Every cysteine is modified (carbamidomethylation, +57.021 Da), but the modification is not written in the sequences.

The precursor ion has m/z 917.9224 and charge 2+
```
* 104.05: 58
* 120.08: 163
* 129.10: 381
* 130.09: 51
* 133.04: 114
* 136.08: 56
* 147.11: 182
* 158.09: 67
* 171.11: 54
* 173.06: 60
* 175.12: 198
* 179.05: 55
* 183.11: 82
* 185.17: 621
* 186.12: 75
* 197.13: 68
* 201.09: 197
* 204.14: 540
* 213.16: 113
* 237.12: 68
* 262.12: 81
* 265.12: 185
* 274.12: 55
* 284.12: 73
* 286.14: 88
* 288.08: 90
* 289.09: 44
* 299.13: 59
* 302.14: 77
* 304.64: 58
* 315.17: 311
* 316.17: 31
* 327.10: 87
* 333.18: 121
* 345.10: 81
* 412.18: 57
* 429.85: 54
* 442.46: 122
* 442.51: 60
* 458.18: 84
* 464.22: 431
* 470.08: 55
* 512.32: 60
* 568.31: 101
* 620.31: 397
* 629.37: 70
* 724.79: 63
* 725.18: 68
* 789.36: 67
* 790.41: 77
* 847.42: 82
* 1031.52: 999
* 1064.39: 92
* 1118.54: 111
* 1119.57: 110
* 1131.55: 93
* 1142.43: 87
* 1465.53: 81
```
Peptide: VLGDGDCSPSGGLGVMEGK (99%)
PTMs: only the fixed ones
Molecular formula: C74H123N21O29S2
Monoisotopic mass: 1833.8237 Da
Precursor error: +3.6 ppm
Explained intensity: 62%
Cleavages seen: 9 of 18
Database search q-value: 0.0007
Protein: Malate dehydrogenase (Oxaloacetate-decarboxylating) (HMPREF9195_00503, A0AA87NTG2)
Precursor neutral mass: 1833.830 Da
Order not fixed by the main ion series: V1-L2, G3-C7, P9-G11, G12-L13, G14-V15
Matched peaks: y1 147.11 | y2 204.14 | y3 333.18 | y4 464.22 | y6 620.31 | y8 790.41 | y11 1031.52 | y12 1118.54 | b2 213.16 | y1-18 129.10 | y1-17 130.09 | y2-18 186.12 | y3-18 315.17 | a2 185.17 | internal-LG 171.11 | internal-GD 173.06 | internal-LGD 286.14 | internal-DGD 288.08 | internal-PSGG 299.13 | internal-GDGD 345.10 | imm(M) 104.05 | imm(C(cam)) 133.04

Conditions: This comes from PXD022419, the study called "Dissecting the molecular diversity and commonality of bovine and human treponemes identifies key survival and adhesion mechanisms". Digestion: trypsin. Acquisition was done on Q Exactive.